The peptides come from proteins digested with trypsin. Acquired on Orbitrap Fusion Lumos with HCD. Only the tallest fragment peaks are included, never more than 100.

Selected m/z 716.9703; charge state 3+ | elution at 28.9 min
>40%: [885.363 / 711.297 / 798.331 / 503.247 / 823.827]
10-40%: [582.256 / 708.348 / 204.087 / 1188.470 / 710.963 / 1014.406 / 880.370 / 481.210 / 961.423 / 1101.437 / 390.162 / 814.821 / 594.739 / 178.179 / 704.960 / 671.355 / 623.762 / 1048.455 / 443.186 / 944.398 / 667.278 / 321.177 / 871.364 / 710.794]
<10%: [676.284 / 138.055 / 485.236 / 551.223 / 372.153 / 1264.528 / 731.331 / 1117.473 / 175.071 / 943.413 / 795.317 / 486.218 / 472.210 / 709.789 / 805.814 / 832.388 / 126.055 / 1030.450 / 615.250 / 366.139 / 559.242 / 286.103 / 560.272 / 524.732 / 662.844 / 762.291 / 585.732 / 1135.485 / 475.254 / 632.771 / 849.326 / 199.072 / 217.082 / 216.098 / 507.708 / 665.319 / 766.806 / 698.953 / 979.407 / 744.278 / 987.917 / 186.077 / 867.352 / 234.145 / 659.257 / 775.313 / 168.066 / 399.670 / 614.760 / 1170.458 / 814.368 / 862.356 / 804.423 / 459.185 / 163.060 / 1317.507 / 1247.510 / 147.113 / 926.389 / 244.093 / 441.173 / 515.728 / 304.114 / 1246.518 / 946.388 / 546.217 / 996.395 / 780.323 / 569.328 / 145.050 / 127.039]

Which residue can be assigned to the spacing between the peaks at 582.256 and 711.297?
The peaks are 129.041 apart, matching glutamate (E) with residue mass 129.043.

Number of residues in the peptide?
Residues: 21.

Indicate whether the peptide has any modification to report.
Yes, list carbamidomethylation on C18.

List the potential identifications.
SSSQLGGNTESSESSETC(cam)SSK
Reliability: 99%

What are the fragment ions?
885.363 y8
711.297 y6
798.331 y7
503.247 b5
823.827 y16^2
582.256 y5
1188.470 y11
710.963 precursor-H2O^3
1014.406 y9
880.370 y17^2
481.210 y4
961.423 b10
1101.437 y10
390.162 b4
814.821 y16-H2O^2
594.739 y11^2
1048.455 b11
443.186 y8^2
944.398 y18^2
321.177 y3
871.364 y17-H2O^2
485.236 b5-H2O
551.223 y10^2
372.153 b4-H2O
1264.528 b13
731.331 b8
1117.473 b12-H2O
175.071 b2
943.413 b10-H2O
795.317 y15^2
486.218 b5-NH3
709.789 y13^2
832.388 b9
1030.450 b11-H2O
286.103 internal-ESS-H2O
560.272 b6
585.732 y11-H2O^2
1135.485 b12
475.254 a5
199.072 internal-ES-H2O
217.082 internal-ES
216.098 internal-SQ
507.708 y9^2
766.806 y14^2
979.407 y19-NH3^2
987.917 y19^2
867.352 y8-H2O
234.145 y2
659.257 y12^2
399.670 y7^2
1170.458 y11-H2O
814.368 b9-H2O
1317.507 y12
1247.510 b13-NH3
147.113 y1
244.093 b3-H2O
304.114 internal-ESS
1246.518 b13-H2O
996.395 y9-H2O
780.323 y7-H2O

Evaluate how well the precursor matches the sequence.
Error +6.0 ppm vs. calculated m/z 716.9660.

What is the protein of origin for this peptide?
CCR4-NOT transcription complex subunit 10 (Cnot10, Q8BH15, Mus musculus), residues 487 to 507.

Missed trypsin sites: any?
The peptide contains none.